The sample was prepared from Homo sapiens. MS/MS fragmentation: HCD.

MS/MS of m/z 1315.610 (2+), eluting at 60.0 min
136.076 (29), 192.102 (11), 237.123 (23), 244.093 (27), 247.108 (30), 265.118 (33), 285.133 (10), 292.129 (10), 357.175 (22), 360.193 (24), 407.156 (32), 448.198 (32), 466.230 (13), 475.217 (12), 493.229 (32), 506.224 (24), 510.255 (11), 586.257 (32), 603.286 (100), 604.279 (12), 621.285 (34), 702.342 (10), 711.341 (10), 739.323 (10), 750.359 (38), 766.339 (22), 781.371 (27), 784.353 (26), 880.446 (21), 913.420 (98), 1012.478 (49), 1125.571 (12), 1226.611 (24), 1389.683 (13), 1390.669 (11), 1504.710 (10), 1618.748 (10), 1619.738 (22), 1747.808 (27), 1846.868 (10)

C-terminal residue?
The residue is asparagine (N).

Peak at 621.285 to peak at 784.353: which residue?
The step is 163.068; tyrosine (Y) has residue mass 163.063 and matches it.

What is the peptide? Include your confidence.
YTLDQYVENDYTIVYFHYGLN
How sure: firm

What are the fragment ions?
466.230 -> y4; 603.286 -> y5; 750.359 -> y6; 913.420 -> y7; 1125.571 -> y9; 1226.611 -> y10; 1389.683 -> y11; 1504.710 -> y12; 1747.808 -> y14; 1846.868 -> y15; 265.118 -> b2; 493.229 -> b4; 621.285 -> b5; 784.353 -> b6; 1012.478 -> b8; 1618.748 -> b13; 586.257 -> y5-NH3; 247.108 -> b2-H2O; 360.193 -> b3-H2O; 475.217 -> b4-H2O; 766.339 -> b6-H2O; 237.123 -> a2; 244.093 -> int(DQ); 285.133 -> int(FH); 292.129 -> int(QY); 357.175 -> int(LDQ); 407.156 -> int(DQY); 448.198 -> int(YFH); 506.224 -> int(DQYV); 136.076 -> imm. Y

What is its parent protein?
Rho GTPase-activating protein 8 (ARHGAP8, P85298), residues 60 to 80.

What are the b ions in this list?
b2, b4, b5, b6, b8 and b13.

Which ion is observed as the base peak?
The ion y5 accounts for m/z 603.286: the last 5 residues (HYGLN), charge 1+.

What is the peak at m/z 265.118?
Ion b2 is the peak at m/z 265.118: the first 2 residues (YT), charge 1+.